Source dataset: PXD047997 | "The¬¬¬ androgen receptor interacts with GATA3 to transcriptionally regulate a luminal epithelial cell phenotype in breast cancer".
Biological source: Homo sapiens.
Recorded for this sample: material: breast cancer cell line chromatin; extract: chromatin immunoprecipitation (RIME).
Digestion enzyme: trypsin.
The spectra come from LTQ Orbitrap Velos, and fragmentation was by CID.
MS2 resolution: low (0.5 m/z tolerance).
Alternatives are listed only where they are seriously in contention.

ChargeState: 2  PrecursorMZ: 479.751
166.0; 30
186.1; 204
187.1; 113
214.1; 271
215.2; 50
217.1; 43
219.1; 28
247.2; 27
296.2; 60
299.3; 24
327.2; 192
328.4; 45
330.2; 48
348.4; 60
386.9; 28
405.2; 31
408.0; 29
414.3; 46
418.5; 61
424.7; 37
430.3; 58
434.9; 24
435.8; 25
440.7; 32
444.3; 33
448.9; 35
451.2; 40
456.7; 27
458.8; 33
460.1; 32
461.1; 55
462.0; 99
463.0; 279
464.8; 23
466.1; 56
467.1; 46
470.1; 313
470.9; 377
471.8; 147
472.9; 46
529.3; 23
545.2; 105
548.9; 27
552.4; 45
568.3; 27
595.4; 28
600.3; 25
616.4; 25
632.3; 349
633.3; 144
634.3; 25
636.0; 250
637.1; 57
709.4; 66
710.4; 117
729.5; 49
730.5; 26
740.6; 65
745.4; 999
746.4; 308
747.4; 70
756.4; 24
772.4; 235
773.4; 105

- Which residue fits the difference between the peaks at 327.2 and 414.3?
  The match is serine (S): gap 87.1, residue mass 87.0.

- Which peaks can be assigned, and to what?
  a2 = 186.1; y2 = 187.1; b2 = 214.1; a3 = 299.3; b3 = 327.2; b4 = 414.3; y4 = 430.3; precursor-H2O(2+) = 470.9; b5 = 529.3; y5 = 545.2; b6 = 616.4; y6 = 632.3; y6 isotope = 633.3; y7 = 745.4; y7 isotope = 746.4; b7 = 772.4; b7 isotope = 773.4

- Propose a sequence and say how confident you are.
  NVLSDSRPA
Confidence: almost certain